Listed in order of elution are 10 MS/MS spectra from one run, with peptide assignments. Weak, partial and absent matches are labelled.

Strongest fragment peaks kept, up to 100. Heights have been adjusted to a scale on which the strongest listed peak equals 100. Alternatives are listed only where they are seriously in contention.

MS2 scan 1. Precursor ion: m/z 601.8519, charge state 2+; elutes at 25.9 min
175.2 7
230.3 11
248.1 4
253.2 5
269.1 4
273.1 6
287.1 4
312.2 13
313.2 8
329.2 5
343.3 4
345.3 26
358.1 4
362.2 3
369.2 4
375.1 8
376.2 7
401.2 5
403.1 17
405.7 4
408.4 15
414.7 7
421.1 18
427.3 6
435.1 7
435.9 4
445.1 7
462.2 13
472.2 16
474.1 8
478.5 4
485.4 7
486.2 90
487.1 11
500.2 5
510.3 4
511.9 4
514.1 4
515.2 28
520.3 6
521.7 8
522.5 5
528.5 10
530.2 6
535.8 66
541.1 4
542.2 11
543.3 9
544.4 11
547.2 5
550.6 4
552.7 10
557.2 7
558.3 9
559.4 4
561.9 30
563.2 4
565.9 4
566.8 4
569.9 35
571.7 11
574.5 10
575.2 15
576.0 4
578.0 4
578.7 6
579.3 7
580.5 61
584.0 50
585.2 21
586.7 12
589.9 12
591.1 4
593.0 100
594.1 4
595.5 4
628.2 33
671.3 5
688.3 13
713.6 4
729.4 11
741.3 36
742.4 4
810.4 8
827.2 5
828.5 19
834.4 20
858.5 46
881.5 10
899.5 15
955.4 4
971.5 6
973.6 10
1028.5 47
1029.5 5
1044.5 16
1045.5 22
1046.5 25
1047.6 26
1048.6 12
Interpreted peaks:
ion	m/z
y1+	175.2
y2-NH3+	287.1
y3-NH3+	358.1
y3+	375.1
y4+	462.2
b2+	515.2
y5-H2O+	557.2
y5+	575.2
y5+ iso1	576.0
precursor-H2O++	593.0
b3+	628.2
y6+	688.3
b4+	741.3
b4+ iso1	742.4
b5-H2O+	810.4
b5+	828.5
y7+	858.5
b6-H2O+	881.5
b6+	899.5
b7+	1028.5
b7+ iso1	1029.5
Proposed peptide: [+229.1629]-DK[+42.0106]LLSAER 90%
Modified residues: a TMT 6/10/11-plex tag on the N-terminus and acetylation on K2
Source protein: Plectin (PLEC, Q15149)
Taxon: Homo sapiens

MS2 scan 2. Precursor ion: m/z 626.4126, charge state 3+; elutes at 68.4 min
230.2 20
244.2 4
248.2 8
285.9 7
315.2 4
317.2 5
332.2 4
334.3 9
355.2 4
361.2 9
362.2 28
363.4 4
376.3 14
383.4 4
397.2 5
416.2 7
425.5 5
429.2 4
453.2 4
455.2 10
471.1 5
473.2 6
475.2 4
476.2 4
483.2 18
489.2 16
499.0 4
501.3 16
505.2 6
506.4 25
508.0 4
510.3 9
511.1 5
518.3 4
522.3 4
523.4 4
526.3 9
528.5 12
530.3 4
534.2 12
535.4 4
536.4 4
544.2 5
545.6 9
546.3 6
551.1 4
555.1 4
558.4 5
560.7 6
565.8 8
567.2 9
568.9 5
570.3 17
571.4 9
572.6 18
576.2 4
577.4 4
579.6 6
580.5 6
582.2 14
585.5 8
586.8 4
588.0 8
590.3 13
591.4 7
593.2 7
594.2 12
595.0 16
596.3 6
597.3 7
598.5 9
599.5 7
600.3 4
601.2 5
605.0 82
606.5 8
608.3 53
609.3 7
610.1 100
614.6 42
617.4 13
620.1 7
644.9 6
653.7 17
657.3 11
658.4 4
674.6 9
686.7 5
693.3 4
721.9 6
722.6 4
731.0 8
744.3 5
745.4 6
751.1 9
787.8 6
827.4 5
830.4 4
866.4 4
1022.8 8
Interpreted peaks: none made
Proposed peptide: unassigned

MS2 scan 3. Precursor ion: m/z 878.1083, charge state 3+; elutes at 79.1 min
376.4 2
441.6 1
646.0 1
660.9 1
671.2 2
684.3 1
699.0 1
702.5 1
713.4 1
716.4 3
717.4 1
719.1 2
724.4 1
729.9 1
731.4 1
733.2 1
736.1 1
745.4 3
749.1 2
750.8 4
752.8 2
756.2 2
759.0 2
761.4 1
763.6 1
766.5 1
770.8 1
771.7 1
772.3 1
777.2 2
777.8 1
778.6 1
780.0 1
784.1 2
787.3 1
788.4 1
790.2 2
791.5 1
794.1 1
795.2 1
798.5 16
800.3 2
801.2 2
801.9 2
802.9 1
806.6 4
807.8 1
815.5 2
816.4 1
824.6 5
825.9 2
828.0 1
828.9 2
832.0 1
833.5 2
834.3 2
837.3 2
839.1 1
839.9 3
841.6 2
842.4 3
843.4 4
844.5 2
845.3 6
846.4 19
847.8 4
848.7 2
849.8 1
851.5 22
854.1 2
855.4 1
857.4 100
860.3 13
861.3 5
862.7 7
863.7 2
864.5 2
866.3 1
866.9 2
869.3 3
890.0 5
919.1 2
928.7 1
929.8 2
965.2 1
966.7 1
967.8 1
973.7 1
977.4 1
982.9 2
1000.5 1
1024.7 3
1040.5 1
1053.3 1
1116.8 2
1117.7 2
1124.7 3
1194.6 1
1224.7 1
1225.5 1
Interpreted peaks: none made
Proposed peptide: unassigned

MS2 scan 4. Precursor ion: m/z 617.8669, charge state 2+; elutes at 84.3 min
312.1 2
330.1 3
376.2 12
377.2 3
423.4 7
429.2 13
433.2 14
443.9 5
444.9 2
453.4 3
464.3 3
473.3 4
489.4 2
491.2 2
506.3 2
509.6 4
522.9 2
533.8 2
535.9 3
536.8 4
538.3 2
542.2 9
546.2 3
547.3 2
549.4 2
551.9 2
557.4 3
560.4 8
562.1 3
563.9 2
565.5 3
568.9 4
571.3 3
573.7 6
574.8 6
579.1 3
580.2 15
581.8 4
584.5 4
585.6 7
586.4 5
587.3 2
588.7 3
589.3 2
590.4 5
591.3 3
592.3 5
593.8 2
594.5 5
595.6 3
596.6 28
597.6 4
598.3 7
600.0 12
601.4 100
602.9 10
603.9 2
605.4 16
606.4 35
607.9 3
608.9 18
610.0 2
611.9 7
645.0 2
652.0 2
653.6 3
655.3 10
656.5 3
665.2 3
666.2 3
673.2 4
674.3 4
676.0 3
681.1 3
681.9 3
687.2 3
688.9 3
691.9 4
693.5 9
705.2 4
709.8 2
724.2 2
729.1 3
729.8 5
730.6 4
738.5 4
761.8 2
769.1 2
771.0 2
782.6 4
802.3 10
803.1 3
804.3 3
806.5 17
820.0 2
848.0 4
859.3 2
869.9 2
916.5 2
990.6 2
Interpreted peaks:
ion	m/z
y1+	376.2
y1+ iso1	377.2
b3+	429.2
y2+	433.2
b4+	542.2
y3+	580.2
precursor-H2O++	608.9
b5+	655.3
b5+ iso1	656.5
y4+	693.5
b6+	802.3
b6+ iso1	803.1
y5+	806.5
Proposed peptide: [+42.0106]-TDK[+42.0106]LIFGK[+229.1629] 70%; else none of these 30%

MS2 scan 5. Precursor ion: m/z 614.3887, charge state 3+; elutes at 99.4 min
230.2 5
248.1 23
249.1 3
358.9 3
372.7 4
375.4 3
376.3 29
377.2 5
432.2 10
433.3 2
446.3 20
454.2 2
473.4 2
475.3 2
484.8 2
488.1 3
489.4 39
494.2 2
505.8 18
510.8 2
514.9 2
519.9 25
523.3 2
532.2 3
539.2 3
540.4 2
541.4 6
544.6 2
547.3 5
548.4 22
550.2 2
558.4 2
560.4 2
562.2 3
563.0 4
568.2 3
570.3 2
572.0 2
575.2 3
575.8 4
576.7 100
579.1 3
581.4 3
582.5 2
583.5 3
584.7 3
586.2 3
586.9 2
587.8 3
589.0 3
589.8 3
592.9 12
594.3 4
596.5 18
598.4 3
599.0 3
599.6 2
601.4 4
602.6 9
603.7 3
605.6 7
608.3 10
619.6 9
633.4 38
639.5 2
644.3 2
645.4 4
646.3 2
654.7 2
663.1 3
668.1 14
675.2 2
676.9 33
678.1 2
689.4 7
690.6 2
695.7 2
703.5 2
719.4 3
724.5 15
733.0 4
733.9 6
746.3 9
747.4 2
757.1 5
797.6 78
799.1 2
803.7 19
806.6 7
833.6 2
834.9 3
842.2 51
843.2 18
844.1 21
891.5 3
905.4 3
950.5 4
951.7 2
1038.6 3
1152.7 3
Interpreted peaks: none made
Proposed peptide: no peptide assigned

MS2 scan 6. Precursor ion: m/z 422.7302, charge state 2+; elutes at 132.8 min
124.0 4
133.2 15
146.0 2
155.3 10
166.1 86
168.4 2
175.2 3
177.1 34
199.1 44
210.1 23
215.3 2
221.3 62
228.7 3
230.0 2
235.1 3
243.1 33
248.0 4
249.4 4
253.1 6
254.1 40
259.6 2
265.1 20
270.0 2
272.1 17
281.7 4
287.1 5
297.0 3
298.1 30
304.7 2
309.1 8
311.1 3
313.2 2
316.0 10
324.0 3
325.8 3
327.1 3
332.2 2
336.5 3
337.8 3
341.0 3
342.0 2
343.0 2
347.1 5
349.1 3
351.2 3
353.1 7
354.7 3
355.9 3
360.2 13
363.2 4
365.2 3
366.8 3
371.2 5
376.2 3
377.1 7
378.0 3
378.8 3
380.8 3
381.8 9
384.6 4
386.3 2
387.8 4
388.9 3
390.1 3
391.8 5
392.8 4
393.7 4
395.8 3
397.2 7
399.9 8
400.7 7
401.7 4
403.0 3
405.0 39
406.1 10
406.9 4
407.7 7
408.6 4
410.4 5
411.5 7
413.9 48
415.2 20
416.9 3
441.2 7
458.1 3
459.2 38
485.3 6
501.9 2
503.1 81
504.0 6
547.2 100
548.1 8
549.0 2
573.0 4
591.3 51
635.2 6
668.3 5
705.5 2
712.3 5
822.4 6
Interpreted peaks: none made
Proposed peptide: unassigned

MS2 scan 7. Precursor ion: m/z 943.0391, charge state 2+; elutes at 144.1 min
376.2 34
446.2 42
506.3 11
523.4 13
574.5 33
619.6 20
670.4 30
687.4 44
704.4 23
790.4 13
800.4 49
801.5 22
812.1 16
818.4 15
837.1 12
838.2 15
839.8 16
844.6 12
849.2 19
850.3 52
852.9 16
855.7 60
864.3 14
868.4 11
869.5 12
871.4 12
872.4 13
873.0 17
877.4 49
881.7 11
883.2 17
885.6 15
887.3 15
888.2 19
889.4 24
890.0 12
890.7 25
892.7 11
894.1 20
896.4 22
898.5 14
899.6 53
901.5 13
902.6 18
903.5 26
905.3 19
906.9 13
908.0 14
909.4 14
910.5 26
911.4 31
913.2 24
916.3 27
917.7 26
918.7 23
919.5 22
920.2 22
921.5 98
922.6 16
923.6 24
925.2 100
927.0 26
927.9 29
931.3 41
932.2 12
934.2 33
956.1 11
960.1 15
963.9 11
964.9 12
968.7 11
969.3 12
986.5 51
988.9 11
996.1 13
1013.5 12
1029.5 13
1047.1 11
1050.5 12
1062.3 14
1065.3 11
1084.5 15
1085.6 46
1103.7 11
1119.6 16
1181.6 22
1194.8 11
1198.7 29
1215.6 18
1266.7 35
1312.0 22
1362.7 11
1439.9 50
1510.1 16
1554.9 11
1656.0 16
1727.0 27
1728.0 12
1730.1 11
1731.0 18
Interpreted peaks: none made
Proposed peptide: unknown

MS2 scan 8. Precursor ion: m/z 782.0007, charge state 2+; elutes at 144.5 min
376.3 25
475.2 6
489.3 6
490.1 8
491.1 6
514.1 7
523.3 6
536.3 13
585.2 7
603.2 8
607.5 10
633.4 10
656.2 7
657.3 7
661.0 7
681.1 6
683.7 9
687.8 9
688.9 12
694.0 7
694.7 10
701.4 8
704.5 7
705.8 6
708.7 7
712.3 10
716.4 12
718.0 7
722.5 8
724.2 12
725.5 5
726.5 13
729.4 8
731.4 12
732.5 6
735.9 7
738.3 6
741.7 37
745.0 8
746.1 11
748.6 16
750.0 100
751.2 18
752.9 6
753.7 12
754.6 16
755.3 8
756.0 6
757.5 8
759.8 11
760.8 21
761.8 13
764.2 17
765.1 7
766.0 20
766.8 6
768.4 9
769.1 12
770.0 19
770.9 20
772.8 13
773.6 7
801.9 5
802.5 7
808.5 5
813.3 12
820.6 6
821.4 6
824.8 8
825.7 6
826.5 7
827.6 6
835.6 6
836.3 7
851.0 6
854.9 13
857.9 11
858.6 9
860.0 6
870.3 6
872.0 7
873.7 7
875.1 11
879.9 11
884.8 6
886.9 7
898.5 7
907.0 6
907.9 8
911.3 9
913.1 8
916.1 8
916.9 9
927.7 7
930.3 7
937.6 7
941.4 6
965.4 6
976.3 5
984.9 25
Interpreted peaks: none made
Proposed peptide: none found

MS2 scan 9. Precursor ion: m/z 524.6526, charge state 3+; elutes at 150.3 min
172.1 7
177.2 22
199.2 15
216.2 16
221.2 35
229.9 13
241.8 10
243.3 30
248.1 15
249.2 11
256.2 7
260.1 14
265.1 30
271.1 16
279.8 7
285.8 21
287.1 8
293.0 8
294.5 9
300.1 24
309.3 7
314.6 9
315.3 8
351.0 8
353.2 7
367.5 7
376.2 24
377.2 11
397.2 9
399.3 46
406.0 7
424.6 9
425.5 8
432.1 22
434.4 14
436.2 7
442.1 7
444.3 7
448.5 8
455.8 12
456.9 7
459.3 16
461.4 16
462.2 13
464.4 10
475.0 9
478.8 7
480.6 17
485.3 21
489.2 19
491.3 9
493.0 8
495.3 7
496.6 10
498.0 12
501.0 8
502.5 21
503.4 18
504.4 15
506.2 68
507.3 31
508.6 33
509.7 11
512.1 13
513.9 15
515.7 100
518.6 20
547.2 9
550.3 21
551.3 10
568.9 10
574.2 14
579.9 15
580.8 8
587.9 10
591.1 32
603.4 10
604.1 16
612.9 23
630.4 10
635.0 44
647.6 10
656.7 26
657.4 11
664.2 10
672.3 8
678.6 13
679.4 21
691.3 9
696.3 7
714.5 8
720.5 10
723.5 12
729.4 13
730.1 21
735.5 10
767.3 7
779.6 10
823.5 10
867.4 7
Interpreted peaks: none made
Proposed peptide: no reliable match

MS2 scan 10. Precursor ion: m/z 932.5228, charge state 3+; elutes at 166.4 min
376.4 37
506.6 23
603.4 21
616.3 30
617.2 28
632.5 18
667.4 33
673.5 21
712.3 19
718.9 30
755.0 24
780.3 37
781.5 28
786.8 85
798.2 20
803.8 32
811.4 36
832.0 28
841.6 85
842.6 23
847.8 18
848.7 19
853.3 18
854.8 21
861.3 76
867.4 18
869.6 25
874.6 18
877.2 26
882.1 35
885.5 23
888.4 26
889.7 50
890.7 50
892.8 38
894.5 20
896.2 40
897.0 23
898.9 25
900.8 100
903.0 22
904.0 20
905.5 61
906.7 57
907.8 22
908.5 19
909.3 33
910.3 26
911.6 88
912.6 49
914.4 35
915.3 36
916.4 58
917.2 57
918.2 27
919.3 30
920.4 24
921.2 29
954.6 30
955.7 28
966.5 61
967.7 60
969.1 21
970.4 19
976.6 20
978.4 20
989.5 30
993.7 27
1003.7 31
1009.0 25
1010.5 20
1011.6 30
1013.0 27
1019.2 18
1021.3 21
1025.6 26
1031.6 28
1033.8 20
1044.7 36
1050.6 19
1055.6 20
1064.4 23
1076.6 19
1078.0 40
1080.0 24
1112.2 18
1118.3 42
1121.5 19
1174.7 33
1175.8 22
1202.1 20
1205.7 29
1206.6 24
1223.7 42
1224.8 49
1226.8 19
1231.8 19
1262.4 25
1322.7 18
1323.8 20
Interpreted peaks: none made
Proposed peptide: no peptide assigned

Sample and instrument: The origin of the sample is Homo sapiens. Paired high grade serous ovarian cancer cell lines taken from three patients before and after acquiring platinum resistance were treated with carboplatin (8 and 24 hours) or vehicle, in biological triplicate, and profiled by multiomics to find pathways linked to resistance. These runs are the acetylome of the cell lines, multiplexed as six TMT-10plex groups, each with a pooled bridge channel. The sample: material: cells; health: high grade serous ovarian cancer; extract: acetyl-lysine peptide enrichment (acetylome); multiplexed conditions: cell line pairs (platinum-sensitive and resistant), carboplatin 8 h, 24 h or vehicle, plus bridge channel. Proteins were digested with trypsin. Peptides were fragmented with CID and the spectra were recorded on Orbitrap Fusion. Fragments were measured at unit resolution, so match them within 0.5 m/z.